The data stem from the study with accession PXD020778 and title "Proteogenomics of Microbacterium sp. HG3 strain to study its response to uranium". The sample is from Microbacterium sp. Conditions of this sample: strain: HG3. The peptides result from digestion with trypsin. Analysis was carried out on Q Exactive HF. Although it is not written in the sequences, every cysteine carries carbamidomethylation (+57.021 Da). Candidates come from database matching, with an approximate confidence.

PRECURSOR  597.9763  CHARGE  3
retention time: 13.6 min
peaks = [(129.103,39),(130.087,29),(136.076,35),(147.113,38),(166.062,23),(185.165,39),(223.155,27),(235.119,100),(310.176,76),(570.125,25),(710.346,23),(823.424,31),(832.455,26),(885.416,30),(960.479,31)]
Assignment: VLGGRDPHHIAEAEYK - fairly high, 90%
PTMs: none; Precursor error: +0.4 ppm; Matched intensity: 82%
Assigned peaks:
mz,ion
147.11,y_1
310.18,y_2
710.35,y_6
823.42,y_7
960.48,y_8
832.46,b_8
129.10,y_1-H2O
130.09,y_1-NH3
185.17,a_2
235.12,int. PH
136.08,imm Y